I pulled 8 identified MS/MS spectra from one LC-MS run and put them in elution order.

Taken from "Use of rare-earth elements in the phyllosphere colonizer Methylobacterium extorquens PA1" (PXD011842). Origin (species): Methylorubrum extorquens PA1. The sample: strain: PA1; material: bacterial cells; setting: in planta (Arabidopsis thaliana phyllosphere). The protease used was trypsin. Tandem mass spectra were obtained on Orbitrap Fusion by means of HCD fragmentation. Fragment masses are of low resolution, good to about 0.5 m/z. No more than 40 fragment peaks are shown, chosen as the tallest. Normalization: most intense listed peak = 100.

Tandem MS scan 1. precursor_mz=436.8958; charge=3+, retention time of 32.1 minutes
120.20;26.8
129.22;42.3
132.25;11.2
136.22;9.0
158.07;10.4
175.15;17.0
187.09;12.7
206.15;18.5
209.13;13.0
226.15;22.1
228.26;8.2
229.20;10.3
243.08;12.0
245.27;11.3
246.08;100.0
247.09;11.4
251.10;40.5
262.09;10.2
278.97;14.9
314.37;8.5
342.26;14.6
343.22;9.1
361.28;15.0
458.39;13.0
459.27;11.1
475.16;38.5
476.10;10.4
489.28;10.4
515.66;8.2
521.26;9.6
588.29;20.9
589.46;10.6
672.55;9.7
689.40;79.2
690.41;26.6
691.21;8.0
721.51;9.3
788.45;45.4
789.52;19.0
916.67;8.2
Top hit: MAVANPAVPPDAR
Certainty: 90%
Peak labels: {"175.15": "y1", "246.08": "y2", "361.28": "y3", "458.39": "y4", "475.16": "b10^2+", "158.07": "y1-NH3", "228.26": "y2-H2O", "229.20": "y2-NH3"}

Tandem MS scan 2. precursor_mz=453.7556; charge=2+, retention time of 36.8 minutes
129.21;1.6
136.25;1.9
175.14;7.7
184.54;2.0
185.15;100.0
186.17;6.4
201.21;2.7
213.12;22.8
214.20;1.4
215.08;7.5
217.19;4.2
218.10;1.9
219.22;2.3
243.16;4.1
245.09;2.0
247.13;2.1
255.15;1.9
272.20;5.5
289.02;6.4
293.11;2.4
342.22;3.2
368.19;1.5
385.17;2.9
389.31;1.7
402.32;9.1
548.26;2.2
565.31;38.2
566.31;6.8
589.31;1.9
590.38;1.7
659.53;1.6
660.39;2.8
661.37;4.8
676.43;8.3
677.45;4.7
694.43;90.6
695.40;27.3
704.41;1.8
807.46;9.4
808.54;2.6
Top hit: VIEYLNR
Certainty: 99%
Peak labels: {"175.14": "y1", "402.32": "y3", "565.31": "y4", "694.43": "y5", "807.46": "y6", "213.12": "b2", "342.22": "b3", "272.20": "y2-NH3", "385.17": "y3-NH3", "548.26": "y4-NH3", "676.43": "y5-H2O", "185.15": "a2", "566.31": "y4 M+1", "677.45": "y5-H2O M+1", "695.40": "y5 M+1", "808.54": "y6 M+1"}

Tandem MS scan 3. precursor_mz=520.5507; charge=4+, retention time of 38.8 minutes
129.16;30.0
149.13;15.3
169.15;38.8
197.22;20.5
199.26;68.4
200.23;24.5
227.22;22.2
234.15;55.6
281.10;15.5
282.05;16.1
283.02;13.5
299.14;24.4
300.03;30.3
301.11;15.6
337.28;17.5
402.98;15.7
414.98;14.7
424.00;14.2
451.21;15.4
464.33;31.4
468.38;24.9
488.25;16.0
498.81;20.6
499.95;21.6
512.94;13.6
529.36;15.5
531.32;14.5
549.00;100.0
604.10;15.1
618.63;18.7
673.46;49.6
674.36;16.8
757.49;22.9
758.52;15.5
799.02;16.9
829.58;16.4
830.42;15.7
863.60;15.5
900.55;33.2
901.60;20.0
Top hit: LIAKDGTVGQPVAGVPKVDSK
Certainty: 90%
Peak labels: {"234.15": "y2", "673.46": "y6", "337.28": "y6^2+", "829.58": "y8", "900.55": "y9", "549.00": "y11^2+", "618.63": "y19^3+", "227.22": "b2", "300.03": "b6^2+", "129.16": "y1-H2O", "199.26": "a2", "674.36": "y6 M+1", "901.60": "y9 M+1"}

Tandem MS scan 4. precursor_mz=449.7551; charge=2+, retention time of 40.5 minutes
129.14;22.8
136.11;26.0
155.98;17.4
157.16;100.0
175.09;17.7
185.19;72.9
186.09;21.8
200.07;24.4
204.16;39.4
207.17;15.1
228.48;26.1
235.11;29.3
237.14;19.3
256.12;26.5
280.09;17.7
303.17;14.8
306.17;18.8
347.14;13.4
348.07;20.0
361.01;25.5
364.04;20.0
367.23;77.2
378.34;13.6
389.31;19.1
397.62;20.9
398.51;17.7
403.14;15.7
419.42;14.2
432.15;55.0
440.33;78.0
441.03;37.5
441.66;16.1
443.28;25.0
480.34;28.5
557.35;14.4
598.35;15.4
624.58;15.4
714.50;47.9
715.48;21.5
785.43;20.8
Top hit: LAAYLYGK
Certainty: 99%
Peak labels: {"204.16": "y2", "367.23": "y3", "480.34": "y4", "714.50": "y6", "785.43": "y7", "185.19": "b2", "256.12": "b3", "129.14": "y1-H2O", "157.16": "a2", "440.33": "precursor-H2O^2+", "136.11": "Y immonium", "715.48": "y6 M+1"}

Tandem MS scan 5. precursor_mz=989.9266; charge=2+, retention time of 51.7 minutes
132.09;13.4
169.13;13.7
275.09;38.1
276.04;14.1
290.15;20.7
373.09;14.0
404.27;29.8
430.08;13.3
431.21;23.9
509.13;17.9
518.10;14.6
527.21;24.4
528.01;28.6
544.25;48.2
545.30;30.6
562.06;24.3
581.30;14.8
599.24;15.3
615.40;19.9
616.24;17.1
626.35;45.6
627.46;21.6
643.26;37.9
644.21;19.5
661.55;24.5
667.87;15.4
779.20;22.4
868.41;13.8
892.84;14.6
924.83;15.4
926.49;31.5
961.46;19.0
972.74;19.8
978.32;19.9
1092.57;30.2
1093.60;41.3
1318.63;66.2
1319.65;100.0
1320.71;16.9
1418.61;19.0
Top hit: NC(cam)EGTVPEPGAFTEADER
Certainty: 90%
Peak labels: {"1092.57": "y10", "1318.63": "y12", "275.09": "b2", "404.27": "b3", "562.06": "b5", "661.55": "b6", "978.32": "y9-NH3", "544.25": "b5-H2O", "643.26": "b6-H2O"}

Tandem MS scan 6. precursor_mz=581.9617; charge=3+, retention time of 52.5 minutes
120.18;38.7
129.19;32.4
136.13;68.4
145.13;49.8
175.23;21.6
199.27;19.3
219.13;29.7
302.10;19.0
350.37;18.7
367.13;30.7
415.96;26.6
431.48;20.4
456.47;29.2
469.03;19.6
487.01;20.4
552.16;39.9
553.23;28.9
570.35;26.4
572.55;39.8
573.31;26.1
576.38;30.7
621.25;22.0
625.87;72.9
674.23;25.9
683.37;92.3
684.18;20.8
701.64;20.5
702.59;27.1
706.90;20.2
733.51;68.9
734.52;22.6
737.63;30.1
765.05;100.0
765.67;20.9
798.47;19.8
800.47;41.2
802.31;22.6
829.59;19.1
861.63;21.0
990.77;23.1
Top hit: SGAYDFIEKPFKADR
Certainty: 99%
Peak labels: {"175.23": "y1", "733.51": "y6", "861.63": "y7", "431.48": "y7^2+", "990.77": "y8", "552.16": "y9^2+", "625.87": "y10^2+", "683.37": "y11^2+", "765.05": "y12^2+", "800.47": "y13^2+", "145.13": "b2", "487.01": "y8-H2O^2+", "576.38": "precursor-H2O^3+", "120.18": "F immonium", "136.13": "Y immonium", "734.52": "y6 M+1"}

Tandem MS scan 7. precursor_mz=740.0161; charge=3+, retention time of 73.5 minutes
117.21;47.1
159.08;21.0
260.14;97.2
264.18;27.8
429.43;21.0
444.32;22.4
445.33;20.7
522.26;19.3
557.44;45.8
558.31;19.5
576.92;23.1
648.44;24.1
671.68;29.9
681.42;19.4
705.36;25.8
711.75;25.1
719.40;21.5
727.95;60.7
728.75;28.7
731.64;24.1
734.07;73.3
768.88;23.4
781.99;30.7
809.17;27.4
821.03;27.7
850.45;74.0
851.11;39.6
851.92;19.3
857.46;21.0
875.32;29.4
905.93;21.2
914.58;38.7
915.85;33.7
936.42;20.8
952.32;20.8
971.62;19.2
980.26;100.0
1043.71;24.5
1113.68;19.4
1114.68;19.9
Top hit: VC(cam)MQYFFQAWGNRAPNTK
Certainty: 90%
Peak labels: {"857.46": "y8", "429.43": "y8^2+", "1043.71": "y9", "522.26": "y9^2+", "1114.68": "y10", "557.44": "y10^2+", "768.88": "y13^2+", "850.45": "y14^2+", "914.58": "y15^2+", "980.26": "y16^2+", "260.14": "b2", "681.42": "b10^2+", "734.07": "precursor-H2O^3+", "159.08": "W immonium"}

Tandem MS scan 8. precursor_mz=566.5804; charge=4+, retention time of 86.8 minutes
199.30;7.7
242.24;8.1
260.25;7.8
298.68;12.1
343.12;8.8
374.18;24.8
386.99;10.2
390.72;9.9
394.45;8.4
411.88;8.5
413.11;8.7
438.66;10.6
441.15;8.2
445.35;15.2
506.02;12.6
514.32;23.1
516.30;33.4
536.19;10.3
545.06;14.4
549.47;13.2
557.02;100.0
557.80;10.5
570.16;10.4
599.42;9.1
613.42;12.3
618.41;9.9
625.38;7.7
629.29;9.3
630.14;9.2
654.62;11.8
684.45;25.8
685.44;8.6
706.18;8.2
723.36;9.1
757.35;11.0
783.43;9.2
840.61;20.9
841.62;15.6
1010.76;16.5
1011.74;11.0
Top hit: RGIGTGAAVGLGIAGLAAGAIAAGAAR
Certainty: 90%
Peak labels: {"374.18": "y4", "445.35": "y5", "516.30": "y6", "629.29": "y7", "757.35": "y9", "613.42": "b7", "684.45": "b8", "783.43": "b9", "840.61": "b10", "1010.76": "b12", "506.02": "b12^2+", "685.44": "b8 M+1", "1011.74": "b12 M+1"}